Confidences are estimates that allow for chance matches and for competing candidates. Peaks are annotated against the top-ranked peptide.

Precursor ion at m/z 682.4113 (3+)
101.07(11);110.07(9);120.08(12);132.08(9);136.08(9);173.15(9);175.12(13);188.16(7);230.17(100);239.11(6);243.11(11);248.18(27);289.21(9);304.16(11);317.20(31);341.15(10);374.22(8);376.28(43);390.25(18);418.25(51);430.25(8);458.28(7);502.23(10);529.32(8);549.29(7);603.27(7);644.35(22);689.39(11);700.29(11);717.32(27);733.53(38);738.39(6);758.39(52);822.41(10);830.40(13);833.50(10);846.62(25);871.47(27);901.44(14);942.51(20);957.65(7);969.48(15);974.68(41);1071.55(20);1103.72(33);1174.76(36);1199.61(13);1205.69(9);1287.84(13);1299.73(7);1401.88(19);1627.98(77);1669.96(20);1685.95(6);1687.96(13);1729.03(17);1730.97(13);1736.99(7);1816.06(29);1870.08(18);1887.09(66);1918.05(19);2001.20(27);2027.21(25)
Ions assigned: Q immonium (101.07) | tag ion (230.17) | a1 (289.21) | b1 (317.20) | int(PEN) (341.15) | y1 (376.28) | a2 (390.25) | b2 (418.25) | b4 (644.35) | y2 (733.53) | b5 (758.39) | y3 (846.62) | b6 (871.47) | b7 (942.51) | y4-NH3 (957.65) | y4 (974.68) | b8 (1071.55) | y5 (1103.72) | y6 (1174.76) | b9 (1199.61) | y7 (1287.84) | y8 (1401.88) | y10 (1627.98) | b11 (1669.96) | y11 (1729.03)
Putative peptide: [TMT6plex]-STPENLAEQIK[TMT6plex]K[TMT6plex]
ID confidence: high
Modified residues: a TMT 6/10/11-plex tag on the N-terminus, a TMT 6/10/11-plex tag on K11 and a TMT 6/10/11-plex tag on K12
Precursor error: -0.8 ppm
Bonds covered: 10 of 11
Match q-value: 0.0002
From protein: Alanine dehydrogenase 1 (ald1, P63478)
Position in protein: 221-232
Protein's organism: Staphylococcus aureus
Residues the ladder does not order: P3-E4

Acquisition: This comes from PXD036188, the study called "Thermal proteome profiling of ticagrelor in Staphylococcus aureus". Organism(s): Staphylococcus aureus. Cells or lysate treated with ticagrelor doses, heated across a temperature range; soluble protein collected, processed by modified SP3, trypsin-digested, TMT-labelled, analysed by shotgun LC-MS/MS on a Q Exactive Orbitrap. Recorded for this sample: tmt mix: ticagrelor doses and temperatures (2D thermal proteome profiling). Digestion of the proteins employed trypsin. The mass spectrometer used for acquisition was Q Exactive.